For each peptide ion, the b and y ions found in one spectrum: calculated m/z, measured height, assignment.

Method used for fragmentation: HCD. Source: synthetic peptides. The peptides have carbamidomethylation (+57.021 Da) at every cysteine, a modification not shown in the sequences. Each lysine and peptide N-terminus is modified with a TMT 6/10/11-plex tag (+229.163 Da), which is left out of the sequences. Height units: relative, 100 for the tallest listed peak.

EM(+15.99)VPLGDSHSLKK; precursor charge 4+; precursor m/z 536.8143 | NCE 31
357.574[15] <y5+++>
359.213[10] <b1+>
367.270[9] <y2++>
376.276[8] <y1+>
386.585[28] <y6+++>
423.812[19] <y3++>
443.935[12] <y8+++>
467.328[81] <y4++>
481.629[3] <y9+++>
506.248[37] <b2+>
513.980[29] <y10+++>
535.858[37] <y5++>
579.374[29] <y6++>
605.317[100] <b3+>
636.887[16] <y7++>
665.398[100] <y8++>
721.940[29] <y9++>
770.467[38] <y10++>
815.453[6] <b5+>
872.475[6] <b6+>
987.502[15] <b7+>
1074.534[8] <b8+>

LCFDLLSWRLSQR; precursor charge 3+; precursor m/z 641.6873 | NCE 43
175.119[55] <y1+>
303.178[5] <y2+>
330.201[1] <y5++>
343.254[25] <b1+>
390.210[14] <y3+>
423.241[6] <y6++>
466.757[5] <y7++>
503.285[58] <b2+>
523.299[3] <y8++>
579.841[59] <y9++>
637.354[1] <y10++>
650.353[11] <b3+>
659.395[1] <y5+>
710.884[5] <b9++>
765.380[100] <b4+>
790.904[8] <y12++>
810.942[2] <b11++>
845.474[1] <y6+>
874.971[5] <b12++>
878.464[22] <b5+>
932.506[2] <y7+>
991.548[5] <b6+>
1078.580[4] <b7+>

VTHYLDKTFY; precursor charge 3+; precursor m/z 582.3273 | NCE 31
182.081[4] <y1+>
284.176[44] <b3++>
329.150[6] <y2+>
329.239[6] <b1+>
365.708[40] <b4++>
422.250[11] <b5++>
430.286[22] <b2+>
479.763[25] <b6++>
567.345[100] <b3+>
658.392[15] <b7++>
708.916[10] <b8++>
730.409[7] <b4+>
782.450[3] <b9++>
787.455[22] <y4+>
902.482[52] <y5+>
958.520[7] <b6+>
1015.566[45] <y6+>
1178.630[12] <y7+>

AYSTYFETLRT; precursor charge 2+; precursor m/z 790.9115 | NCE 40
276.167[15] <y2+>
301.207[100] <b1+>
389.251[30] <y3+>
464.271[34] <b2+>
490.298[30] <y4+>
551.303[25] <b3+>
619.341[5] <y5+>
652.350[51] <b4+>
731.382[7] <b10++>
766.409[5] <y6+>
815.414[56] <b5+>
929.473[8] <y7+>
962.482[21] <b6+>
1030.520[4] <y8+>
1091.525[18] <b7+>
1117.552[9] <y9+>
1192.572[6] <b8+>
1280.616[11] <y10+>

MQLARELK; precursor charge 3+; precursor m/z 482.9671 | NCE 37
361.211[28] <b1+>
376.276[100] <y1+>
387.755[4] <y4++>
415.249[24] <b5++>
423.274[4] <y5++>
479.771[17] <b6++>
489.269[80] <b2+>
489.360[59] <y2+>
536.313[9] <b7++>
543.845[20] <y7++>
602.353[52] <b3+>
618.402[43] <y3+>
673.390[22] <b4+>

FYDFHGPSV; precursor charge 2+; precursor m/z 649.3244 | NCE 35
118.086[2] <y1+>
205.118[9] <y2+>
302.171[27] <y3+>
359.193[17] <y4+>
377.239[11] <b1+>
470.232[18] <b5++>
496.251[9] <y5+>
498.742[25] <b6++>
540.302[7] <b2+>
547.269[3] <b7++>
590.785[5] <b8++>
643.320[5] <y6+>
655.329[100] <b3+>
802.397[67] <b4+>
921.410[2] <y8+>
939.456[19] <b5+>
996.478[12] <b6+>

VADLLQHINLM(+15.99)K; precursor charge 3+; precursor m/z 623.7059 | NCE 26
376.276[8] <y1+>
432.265[8] <y5++>
500.794[25] <y6++>
503.798[100] <b7++>
515.303[17] <b3+>
523.311[17] <y2+>
560.340[83] <b8++>
617.361[42] <b9++>
628.387[8] <b4+>
636.395[17] <y3+>
673.903[25] <b10++>
677.908[17] <y9++>
741.471[8] <b5+>
750.438[67] <y4+>
863.522[17] <y5+>
869.529[33] <b6+>

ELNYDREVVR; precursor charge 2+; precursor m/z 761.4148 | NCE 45
175.119[100] <y1+>
274.187[12] <y2+>
359.213[69] <b1+>
373.256[19] <y3+>
472.297[28] <b2+>
502.298[29] <y4+>
510.769[9] <b6++>
575.291[6] <b7++>
582.312[6] <y9++>
586.340[51] <b3+>
658.399[15] <y5+>
749.403[15] <b4+>
864.430[31] <b5+>

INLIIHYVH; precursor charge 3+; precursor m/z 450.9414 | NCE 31
156.077[34] <y1+>
255.145[16] <y2+>
278.137[25] <y4++>
334.679[13] <y5++>
343.254[7] <b1+>
391.221[2] <y6++>
418.208[24] <y3+>
457.297[57] <b2+>
467.308[17] <b6++>
548.839[7] <b7++>
555.267[30] <y4+>
570.381[100] <b3+>
598.374[3] <b8++>
668.352[24] <y5+>
683.465[41] <b4+>
781.436[3] <y6+>
796.549[15] <b5+>

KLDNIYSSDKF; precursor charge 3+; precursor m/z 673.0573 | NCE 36
166.086[3] <y1+>
294.218[6] <b1++>
350.760[4] <b2++>
408.273[100] <b3++>
465.295[54] <b4++>
521.837[35] <b5++>
523.344[36] <y2+>
587.428[3] <b1+>
603.368[23] <b6++>
638.371[9] <y3+>
646.884[10] <b7++>
690.400[2] <b8++>
725.403[14] <y4+>
747.914[16] <b9++>
812.435[31] <y5+>
815.539[5] <b3+>
929.582[8] <b4+>
975.498[21] <y6+>
1042.666[2] <b5+>
1088.583[3] <y7+>
1202.625[11] <y8+>
1205.729[2] <b6+>
1317.652[2] <y9+>

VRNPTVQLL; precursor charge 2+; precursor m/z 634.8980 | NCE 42
132.102[17] <y1+>
245.186[12] <y2+>
329.239[9] <b1+>
348.721[7] <b4++>
399.245[66] <b5++>
448.779[39] <b6++>
485.340[10] <b2+>
512.809[100] <b7++>
569.351[6] <b8++>
599.383[10] <b3+>
670.413[1] <y6+>
696.435[1] <b4+>
797.483[14] <b5+>
896.552[19] <b6+>
940.557[2] <y8+>
1024.610[15] <b7+>